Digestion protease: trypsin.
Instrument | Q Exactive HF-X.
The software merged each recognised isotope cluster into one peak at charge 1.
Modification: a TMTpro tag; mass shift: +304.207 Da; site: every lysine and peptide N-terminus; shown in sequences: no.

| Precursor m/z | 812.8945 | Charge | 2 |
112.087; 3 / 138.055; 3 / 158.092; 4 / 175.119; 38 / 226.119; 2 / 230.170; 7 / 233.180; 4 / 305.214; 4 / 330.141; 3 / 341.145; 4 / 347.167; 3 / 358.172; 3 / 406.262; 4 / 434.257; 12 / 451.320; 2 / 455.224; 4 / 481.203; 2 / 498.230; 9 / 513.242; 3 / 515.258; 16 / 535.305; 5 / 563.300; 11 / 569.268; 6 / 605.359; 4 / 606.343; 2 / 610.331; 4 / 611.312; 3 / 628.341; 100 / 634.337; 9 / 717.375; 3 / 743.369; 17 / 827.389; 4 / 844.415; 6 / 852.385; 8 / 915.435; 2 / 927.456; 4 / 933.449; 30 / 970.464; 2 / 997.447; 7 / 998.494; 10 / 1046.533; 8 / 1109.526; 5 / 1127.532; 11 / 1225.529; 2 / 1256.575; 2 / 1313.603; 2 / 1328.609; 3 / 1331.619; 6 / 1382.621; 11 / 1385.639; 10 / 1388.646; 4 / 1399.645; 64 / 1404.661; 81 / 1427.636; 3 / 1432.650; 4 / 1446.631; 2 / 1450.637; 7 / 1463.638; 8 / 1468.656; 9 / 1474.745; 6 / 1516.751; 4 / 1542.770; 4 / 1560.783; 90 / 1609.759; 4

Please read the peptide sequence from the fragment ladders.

For precursor m/z 812.8945 and charge 2+: neutral mass 1623.774 Da.

Starting from water plus a proton (19.018), the y series reads from the C-terminus:
y1 175.119: +156.101 = R
y3 347.167: +172.048 = a mass that would fit D + G
y5 515.258: +168.091 = a mass that would fit A + P
y6 628.341: +113.083 = L/I
y7 743.369: +115.028 = D
y8 844.415: +101.046 = T
From the final y ion to the full peptide (MH+): 780.37 = an open gap

b-ion ladder, read starting at the N-terminus, from a single proton (1.007):
b1 434.257: +433.250 = E with the terminal +304.21
b2 563.300: +129.043 = E
b3 634.337: +71.037 = A
b ion 997.447: +363.110 = an open gap

From b 634.337, y 844.415 and the neutral mass: 147.04 = M(+15.99)

The steps fix EEAM[Oxidation]TDL(168.091 Da)(172.048 Da)R, where a mass stands for residues that they leave open. L = Leu or Ile.

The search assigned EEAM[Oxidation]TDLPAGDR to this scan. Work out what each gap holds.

- PA: calculated 168.090, observed 168.091
- GD: calculated 172.048, observed 172.048
Whole peptide: calculated 1623.773 Da, measured 1623.774.

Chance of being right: 99%
Fragment ions: y1+ at 175.119, y3+ at 347.167, y5+ at 515.258, y6+ at 628.341, y7+ at 743.369, y8+ at 844.415, b1+ at 434.257, b2+ at 563.300, b3+ at 634.337, b6+ at 997.447, y1-NH3+ at 158.092, y3-NH3+ at 330.141, y5-NH3+ at 498.230, y6-H2O+ at 610.331, y6-NH3+ at 611.312, y8-NH3+ at 827.389, y9-CH4SO+ at 927.456, y10-CH4SO+ at 998.494, y11-CH4SO+ at 1127.532, b4-CH4SO+ at 717.375, b6-CH4SO+ at 933.449, b7-CH4SO+ at 1046.533, b11-H2O+ at 1432.650, a1+ at 406.262, a2+ at 535.305, a3+ at 606.343, int PAG at 226.119, int PAGD at 341.145, immonium R-NH3 at 112.087, cleaved tag at 305.214